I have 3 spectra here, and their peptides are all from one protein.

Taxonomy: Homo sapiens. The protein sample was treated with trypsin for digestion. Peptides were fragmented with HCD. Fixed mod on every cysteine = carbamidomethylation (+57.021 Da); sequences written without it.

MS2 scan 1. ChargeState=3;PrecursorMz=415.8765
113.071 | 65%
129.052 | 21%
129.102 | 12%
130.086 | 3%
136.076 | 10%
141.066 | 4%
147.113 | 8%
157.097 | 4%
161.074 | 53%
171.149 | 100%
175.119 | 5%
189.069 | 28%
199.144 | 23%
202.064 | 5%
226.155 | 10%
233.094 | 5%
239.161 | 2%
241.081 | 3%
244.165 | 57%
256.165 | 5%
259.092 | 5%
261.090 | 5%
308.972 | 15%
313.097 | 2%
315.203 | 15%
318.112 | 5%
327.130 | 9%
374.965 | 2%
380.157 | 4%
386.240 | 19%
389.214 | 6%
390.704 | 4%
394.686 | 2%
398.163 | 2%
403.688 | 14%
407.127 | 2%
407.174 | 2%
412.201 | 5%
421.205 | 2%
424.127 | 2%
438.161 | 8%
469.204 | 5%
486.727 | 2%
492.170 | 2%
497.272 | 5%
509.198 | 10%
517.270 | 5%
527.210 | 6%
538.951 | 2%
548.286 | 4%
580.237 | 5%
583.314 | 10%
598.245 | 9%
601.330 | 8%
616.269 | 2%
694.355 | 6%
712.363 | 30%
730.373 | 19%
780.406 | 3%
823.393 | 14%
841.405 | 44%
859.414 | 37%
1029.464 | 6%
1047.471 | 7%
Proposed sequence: VVGMEESQAAPK
Assignment confidence: confident
Matched peaks:
113.071 | 65% = none
129.052 | 21% = none
129.102 | 12% = y1-H2O
130.086 | 3% = y1-NH3
136.076 | 10% = none
141.066 | 4% = none
147.113 | 8% = y1
157.097 | 4% = VG internal
161.074 | 53% = GM-CO internal
171.149 | 100% = a2
175.119 | 5% = none
189.069 | 28% = GM internal
199.144 | 23% = b2
202.064 | 5% = none
226.155 | 10% = y2-H2O
233.094 | 5% = ME-CO internal
239.161 | 2% = none
241.081 | 3% = EE-H2O internal
244.165 | 57% = y2
256.165 | 5% = b3
259.092 | 5% = EE internal
261.090 | 5% = ME internal
308.972 | 15% = none
313.097 | 2% = none
315.203 | 15% = y3
318.112 | 5% = GME internal
327.130 | 9% = none
374.965 | 2% = none
380.157 | 4% = none
386.240 | 19% = y4
389.214 | 6% = none
390.704 | 4% = none
394.686 | 2% = none
398.163 | 2% = none
403.688 | 14% = none
407.127 | 2% = none
407.174 | 2% = none
412.201 | 5% = none
421.205 | 2% = y8-H2O++
424.127 | 2% = none
438.161 | 8% = none
469.204 | 5% = none
486.727 | 2% = y9-H2O++
492.170 | 2% = none
497.272 | 5% = y5-NH3
509.198 | 10% = none
517.270 | 5% = none
527.210 | 6% = none
538.951 | 2% = none
548.286 | 4% = none
580.237 | 5% = none
583.314 | 10% = y6-H2O
598.245 | 9% = none
601.330 | 8% = y6
616.269 | 2% = none
694.355 | 6% = none
712.363 | 30% = y7-H2O
730.373 | 19% = y7
780.406 | 3% = none
823.393 | 14% = none
841.405 | 44% = y8-H2O
859.414 | 37% = y8
1029.464 | 6% = y10-H2O
1047.471 | 7% = y10

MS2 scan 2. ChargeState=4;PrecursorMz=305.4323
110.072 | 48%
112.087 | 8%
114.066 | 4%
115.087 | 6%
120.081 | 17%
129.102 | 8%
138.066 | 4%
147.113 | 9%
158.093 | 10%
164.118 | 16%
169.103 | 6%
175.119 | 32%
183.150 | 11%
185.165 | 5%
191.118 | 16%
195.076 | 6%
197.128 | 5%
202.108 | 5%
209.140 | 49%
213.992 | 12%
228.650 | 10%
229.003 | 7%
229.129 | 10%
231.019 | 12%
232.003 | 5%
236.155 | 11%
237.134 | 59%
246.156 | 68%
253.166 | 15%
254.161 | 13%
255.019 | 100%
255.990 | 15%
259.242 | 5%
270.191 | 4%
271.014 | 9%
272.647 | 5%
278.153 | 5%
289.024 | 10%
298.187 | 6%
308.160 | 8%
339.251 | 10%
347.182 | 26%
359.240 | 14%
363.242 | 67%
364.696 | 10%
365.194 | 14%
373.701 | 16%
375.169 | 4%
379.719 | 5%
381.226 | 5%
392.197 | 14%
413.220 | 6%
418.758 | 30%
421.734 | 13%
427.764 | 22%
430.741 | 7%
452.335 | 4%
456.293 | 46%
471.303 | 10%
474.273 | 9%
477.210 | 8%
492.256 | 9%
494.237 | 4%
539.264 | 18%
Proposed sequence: HVQELRPIAR
Assignment confidence: confident
Matched peaks:
110.072 | 48% = imm. H
112.087 | 8% = imm. R-NH3
114.066 | 4% = none
115.087 | 6% = none
120.081 | 17% = none
129.102 | 8% = none
138.066 | 4% = none
147.113 | 9% = none
158.093 | 10% = y1-NH3
164.118 | 16% = none
169.103 | 6% = none
175.119 | 32% = y1
183.150 | 11% = none
185.165 | 5% = none
191.118 | 16% = none
195.076 | 6% = none
197.128 | 5% = none
202.108 | 5% = none
209.140 | 49% = a2
213.992 | 12% = none
228.650 | 10% = y4++
229.003 | 7% = none
229.129 | 10% = y2-NH3
231.019 | 12% = none
232.003 | 5% = none
236.155 | 11% = none
237.134 | 59% = b2
246.156 | 68% = y2
253.166 | 15% = none
254.161 | 13% = RP internal
255.019 | 100% = none
255.990 | 15% = none
259.242 | 5% = none
270.191 | 4% = LR internal
271.014 | 9% = none
272.647 | 5% = none
278.153 | 5% = none
289.024 | 10% = none
298.187 | 6% = y5-NH3++
308.160 | 8% = none
339.251 | 10% = none
347.182 | 26% = b3-H2O
359.240 | 14% = y3
363.242 | 67% = y6++
364.696 | 10% = none
365.194 | 14% = b3
373.701 | 16% = b6-NH3++
375.169 | 4% = none
379.719 | 5% = none
381.226 | 5% = none
392.197 | 14% = none
413.220 | 6% = none
418.758 | 30% = y7-H2O++
421.734 | 13% = b7-H2O++
427.764 | 22% = y7++
430.741 | 7% = b7++
452.335 | 4% = none
456.293 | 46% = y4
471.303 | 10% = none
474.273 | 9% = none
477.210 | 8% = b4-NH3
492.256 | 9% = none
494.237 | 4% = b4
539.264 | 18% = none

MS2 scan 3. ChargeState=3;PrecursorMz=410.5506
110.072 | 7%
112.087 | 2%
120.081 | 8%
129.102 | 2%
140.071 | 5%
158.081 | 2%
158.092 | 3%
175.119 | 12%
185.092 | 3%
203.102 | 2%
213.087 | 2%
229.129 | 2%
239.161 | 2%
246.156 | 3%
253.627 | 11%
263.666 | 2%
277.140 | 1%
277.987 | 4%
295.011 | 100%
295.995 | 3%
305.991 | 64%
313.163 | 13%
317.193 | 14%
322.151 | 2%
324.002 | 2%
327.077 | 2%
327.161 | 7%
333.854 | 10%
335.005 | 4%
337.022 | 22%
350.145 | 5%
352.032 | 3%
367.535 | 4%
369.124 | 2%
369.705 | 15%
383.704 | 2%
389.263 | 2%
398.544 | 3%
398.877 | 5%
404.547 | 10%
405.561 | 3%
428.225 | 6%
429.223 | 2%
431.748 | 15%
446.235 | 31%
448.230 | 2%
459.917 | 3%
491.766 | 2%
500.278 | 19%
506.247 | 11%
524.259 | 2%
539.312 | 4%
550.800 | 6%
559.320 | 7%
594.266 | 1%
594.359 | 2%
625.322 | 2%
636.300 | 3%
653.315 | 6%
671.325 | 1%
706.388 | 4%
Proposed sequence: ETHRFIEAAR
Assignment confidence: confident
Matched peaks:
110.072 | 7% = imm. H
112.087 | 2% = imm. R-NH3
120.081 | 8% = imm. F
129.102 | 2% = none
140.071 | 5% = none
158.081 | 2% = none
158.092 | 3% = y1-NH3
175.119 | 12% = y1
185.092 | 3% = none
203.102 | 2% = a2
213.087 | 2% = b2-H2O
229.129 | 2% = y2-NH3
239.161 | 2% = none
246.156 | 3% = y2
253.627 | 11% = b4-H2O++
263.666 | 2% = none
277.140 | 1% = none
277.987 | 4% = none
295.011 | 100% = none
295.995 | 3% = none
305.991 | 64% = none
313.163 | 13% = none
317.193 | 14% = y3
322.151 | 2% = none
324.002 | 2% = none
327.077 | 2% = none
327.161 | 7% = b5-H2O++
333.854 | 10% = y8+++
335.005 | 4% = none
337.022 | 22% = none
350.145 | 5% = b3-H2O
352.032 | 3% = none
367.535 | 4% = y9+++
369.124 | 2% = none
369.705 | 15% = none
383.704 | 2% = b6-H2O++
389.263 | 2% = none
398.544 | 3% = none
398.877 | 5% = none
404.547 | 10% = precursor-H2O+++
405.561 | 3% = none
428.225 | 6% = y4-H2O
429.223 | 2% = none
431.748 | 15% = y7++
446.235 | 31% = y4
448.230 | 2% = none
459.917 | 3% = none
491.766 | 2% = y8-NH3++
500.278 | 19% = y8++
506.247 | 11% = b4-H2O
524.259 | 2% = b4
539.312 | 4% = none
550.800 | 6% = y9++
559.320 | 7% = y5
594.266 | 1% = none
594.359 | 2% = none
625.322 | 2% = none
636.300 | 3% = none
653.315 | 6% = b5-H2O
671.325 | 1% = b5
706.388 | 4% = y6

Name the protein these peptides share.
Protein phosphatase Slingshot homolog 3 (SSH3, Q8TE77).

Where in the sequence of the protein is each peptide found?
ETHRFIEAAR (394-403), HVQELRPIAR (442-451), VVGMEESQAAPK (512-523).

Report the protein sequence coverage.
Coverage = 32/659 residues = 5%.